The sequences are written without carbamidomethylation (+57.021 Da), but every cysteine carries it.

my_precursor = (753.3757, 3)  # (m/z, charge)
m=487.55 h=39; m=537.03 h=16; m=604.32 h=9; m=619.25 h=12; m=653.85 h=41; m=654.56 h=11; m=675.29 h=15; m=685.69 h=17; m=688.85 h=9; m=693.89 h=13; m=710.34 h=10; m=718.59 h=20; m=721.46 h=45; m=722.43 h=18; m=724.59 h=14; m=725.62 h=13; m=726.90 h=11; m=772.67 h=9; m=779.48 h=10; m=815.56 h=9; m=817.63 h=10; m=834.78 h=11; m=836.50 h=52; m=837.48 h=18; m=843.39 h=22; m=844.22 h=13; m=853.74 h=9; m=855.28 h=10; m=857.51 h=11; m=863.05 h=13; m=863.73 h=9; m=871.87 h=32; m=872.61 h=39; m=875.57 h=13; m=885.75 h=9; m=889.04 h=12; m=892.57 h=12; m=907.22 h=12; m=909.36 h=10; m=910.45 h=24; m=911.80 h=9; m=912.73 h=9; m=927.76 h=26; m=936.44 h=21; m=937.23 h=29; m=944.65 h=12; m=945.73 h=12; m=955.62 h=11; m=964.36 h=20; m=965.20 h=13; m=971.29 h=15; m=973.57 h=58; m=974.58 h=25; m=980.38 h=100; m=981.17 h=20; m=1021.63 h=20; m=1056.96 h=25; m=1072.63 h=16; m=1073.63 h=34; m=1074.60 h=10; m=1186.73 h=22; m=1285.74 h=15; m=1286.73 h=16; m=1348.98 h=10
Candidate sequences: {"[Formyl]-TGISEGHTVYIVHDGFEGLAK": 0.60, "T[Formyl]GISEGHTVYIVHDGFEGLAK": 0.15, "anything else": 0.25}
The peaks do not settle the modification site.
Neutral mass: 2257.105 Da
Marked peaks (top candidate): 487.55 [y9^2]; 537.03 [y10^2]; 653.85 [y18^3]; 710.34 [b7]; 721.46 [y7]; 722.43 [y7 isotope]; 724.59 [y13^2]; 836.50 [y8]; 837.48 [y8 isotope]; 871.87 [b16^2 or y16^2]; 910.45 [b9]; 955.62 [b18-H2O^2 or y9-H2O]; 973.57 [y9]; 974.58 [y9 isotope]; 980.38 [y18^2]; 1072.63 [y10]; 1073.63 [b10]; 1074.60 [b10 isotope]; 1186.73 [b11]; 1285.74 [b12]

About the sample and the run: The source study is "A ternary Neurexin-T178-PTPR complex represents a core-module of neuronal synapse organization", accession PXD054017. Species in the dataset: Mus musculus and Rattus norvegicus. The sample: material: brain membrane fraction; treatment: affinity purification with anti-RTN4R; method: Orbitrap Elite, CID top10. Proteins were proteolysed with trypsin. Low-resolution MS/MS; allow 0.5 m/z on fragment masses.